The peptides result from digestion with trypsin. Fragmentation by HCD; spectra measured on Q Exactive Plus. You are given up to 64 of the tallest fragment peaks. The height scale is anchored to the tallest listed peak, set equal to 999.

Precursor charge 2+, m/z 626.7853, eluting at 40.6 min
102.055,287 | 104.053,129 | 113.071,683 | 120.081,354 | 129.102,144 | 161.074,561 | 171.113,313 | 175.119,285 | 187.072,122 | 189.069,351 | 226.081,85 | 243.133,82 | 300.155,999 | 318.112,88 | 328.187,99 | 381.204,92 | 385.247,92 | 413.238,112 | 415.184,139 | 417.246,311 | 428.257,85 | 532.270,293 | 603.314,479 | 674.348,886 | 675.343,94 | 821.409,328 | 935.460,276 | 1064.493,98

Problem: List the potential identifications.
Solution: GMENFAADLER
Match probability: 99%

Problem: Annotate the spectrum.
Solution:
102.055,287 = Imm-E | 104.053,129 = Imm-M | 113.071,683 = ? | 120.081,354 = Imm-F | 129.102,144 = ? | 161.074,561 = a2 | 171.113,313 = ? | 175.119,285 = y1 | 187.072,122 = int AD | 189.069,351 = b2 | 226.081,85 = ? | 243.133,82 = int LE | 300.155,999 = int ADL | 318.112,88 = b3 | 328.187,99 = ? | 381.204,92 = ? | 385.247,92 = ? | 413.238,112 = ? | 415.184,139 = ? | 417.246,311 = y3 | 428.257,85 = ? | 532.270,293 = y4 | 603.314,479 = y5 | 674.348,886 = y6 | 675.343,94 = ? | 821.409,328 = y7 | 935.460,276 = y8 | 1064.493,98 = y9